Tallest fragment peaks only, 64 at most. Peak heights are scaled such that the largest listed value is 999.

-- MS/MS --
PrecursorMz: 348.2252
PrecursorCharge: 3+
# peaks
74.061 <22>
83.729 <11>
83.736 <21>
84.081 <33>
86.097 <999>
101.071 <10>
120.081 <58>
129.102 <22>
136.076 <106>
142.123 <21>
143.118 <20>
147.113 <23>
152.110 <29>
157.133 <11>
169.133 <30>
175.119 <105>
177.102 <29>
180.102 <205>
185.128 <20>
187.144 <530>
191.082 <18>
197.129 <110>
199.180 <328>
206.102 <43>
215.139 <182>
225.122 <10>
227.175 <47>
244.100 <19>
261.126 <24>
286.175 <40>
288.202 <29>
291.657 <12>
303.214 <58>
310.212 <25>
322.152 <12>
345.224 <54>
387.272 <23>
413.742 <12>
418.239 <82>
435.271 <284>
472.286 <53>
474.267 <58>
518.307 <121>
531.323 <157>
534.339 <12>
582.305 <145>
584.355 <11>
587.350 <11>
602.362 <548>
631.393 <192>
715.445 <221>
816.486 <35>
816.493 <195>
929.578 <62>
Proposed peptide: LITLALDRK
Posterior probability: 99%
PTMs: none
Monoisotopic mass: 1041.6546 Da
Matched intensity: 68%
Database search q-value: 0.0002
Observed mass: 1041.654 Da
Stretches of unproven order: none
Marked peaks: imm. L/I at 86.097, y5 at 602.362, internal IT-CO at 187.144, a2 at 199.180, y6 at 715.445, y7 at 816.493, internal IT at 215.139, y4 at 531.323, internal IT-H2O at 197.129, y3 at 418.239, y8 at 929.578, y2 at 303.214, b2 at 227.175, internal TLA at 286.175, imm. K-NH3 at 84.081, y2 2+ at 152.110, b3-H2O at 310.212, y1 at 147.113, y1-H2O at 129.102, y1 2+ at 74.061, internal LA at 185.128, y5-H2O at 584.355, internal LA-CO at 157.133

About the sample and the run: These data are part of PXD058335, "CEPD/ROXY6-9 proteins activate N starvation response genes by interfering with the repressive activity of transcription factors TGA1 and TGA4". The sample was taken from Arabidopsis thaliana. Proteins were subjected to digestion with trypsin. The data come from Q Exactive HF. Peaks come from MaxQuant's processed lists, in which most multiply charged fragments are given as 1+.